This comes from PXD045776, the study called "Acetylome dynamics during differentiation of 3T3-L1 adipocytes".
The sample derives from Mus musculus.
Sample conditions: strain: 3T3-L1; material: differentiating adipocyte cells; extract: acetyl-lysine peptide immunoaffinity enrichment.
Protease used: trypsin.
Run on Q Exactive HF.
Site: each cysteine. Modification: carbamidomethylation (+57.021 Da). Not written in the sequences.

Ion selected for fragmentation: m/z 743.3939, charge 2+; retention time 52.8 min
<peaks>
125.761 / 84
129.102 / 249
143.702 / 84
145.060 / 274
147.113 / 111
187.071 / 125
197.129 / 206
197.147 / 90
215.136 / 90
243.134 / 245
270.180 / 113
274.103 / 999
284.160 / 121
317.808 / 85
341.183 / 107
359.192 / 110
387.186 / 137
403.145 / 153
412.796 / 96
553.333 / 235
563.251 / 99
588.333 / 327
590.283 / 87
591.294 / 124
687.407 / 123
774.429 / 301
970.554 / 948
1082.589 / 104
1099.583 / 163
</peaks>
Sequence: SGEIEPVSVK(+42.01)VGDK (0.99)
Formula: C64H108N16O24
Precursor error: +0.7 ppm
Intensity explained: 81%
Backbone bonds with an ion: 8 of 13
Measured neutral mass: 1484.773 Da
Order not fixed by the main ion series: S1-G2, P6-V7, K10-D13
Fragment ions:
y1	147.113
y5	588.333
y6	687.407
y7	774.429
y9	970.554
y10	1099.583
b2	145.060
b3	274.103
b4	387.186
y1-H2O	129.102
a4	359.192
int(GE)	187.071
int(PV)	197.129
int(EI-CO)	215.136
int(EI)	243.134
int(VK(+42.01))	270.180
int(PVS)	284.160
int(PVSVK(+42.01))	553.333